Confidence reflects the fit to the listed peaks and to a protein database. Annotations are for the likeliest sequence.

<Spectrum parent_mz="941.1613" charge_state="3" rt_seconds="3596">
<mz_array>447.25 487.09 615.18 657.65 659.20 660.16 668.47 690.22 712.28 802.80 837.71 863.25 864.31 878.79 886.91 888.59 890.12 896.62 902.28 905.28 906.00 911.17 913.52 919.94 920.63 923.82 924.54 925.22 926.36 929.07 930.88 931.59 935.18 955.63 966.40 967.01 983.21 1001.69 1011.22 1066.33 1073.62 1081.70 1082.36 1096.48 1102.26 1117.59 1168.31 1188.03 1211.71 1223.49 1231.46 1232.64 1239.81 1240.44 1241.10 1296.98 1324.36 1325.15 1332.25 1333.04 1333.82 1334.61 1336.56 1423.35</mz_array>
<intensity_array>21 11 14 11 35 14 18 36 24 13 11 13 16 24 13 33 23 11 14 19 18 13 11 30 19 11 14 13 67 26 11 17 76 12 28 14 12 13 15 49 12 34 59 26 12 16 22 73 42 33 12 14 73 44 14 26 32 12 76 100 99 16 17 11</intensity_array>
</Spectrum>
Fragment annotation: 447.25 (y2+ +AK[TMT6plex]) | 690.22 (y4+ +NE) | 1336.56 (y10+) | 712.28 (y11++ +S) | 863.25 (y14++ +NTS) | 919.94 (y15++ +L) | 1082.36 (y18++ +PQV) | 1117.59 (y19++ +A) | 1211.71 (y21++ +ST) | 1240.44 (y22++ +G) | 487.09 (b3+ +[TMT6plex]-LGS) | 659.20 (b5+ +TA) | 1096.48 (b9+) | 955.63 (b17++) | 1066.33 (b19++ +AE[Cation:Na]) | 1188.03 (b21++ +NE) | 1223.49 (b22++ +A) | 966.40 (b8-NH3+) | 1168.31 (y8+ or y20++) | 935.18 (parent-H2O+++) | 660.16 (b5+ isotope)
ID: [TMT6plex]-LGSTAPQVLNTSSPAQQAENEAK[TMT6plex] and a sodium ion in place of a proton (+21.982 Da), position not fixed by the fragments
Reliability: 90%
Neutral mass: 2820.462 Da

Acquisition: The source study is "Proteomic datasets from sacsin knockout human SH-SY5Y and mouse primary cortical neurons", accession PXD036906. Species of origin: Mus musculus. The protease here was trypsin. Fragmentation by CID. MS2 resolution: low (0.5 m/z tolerance).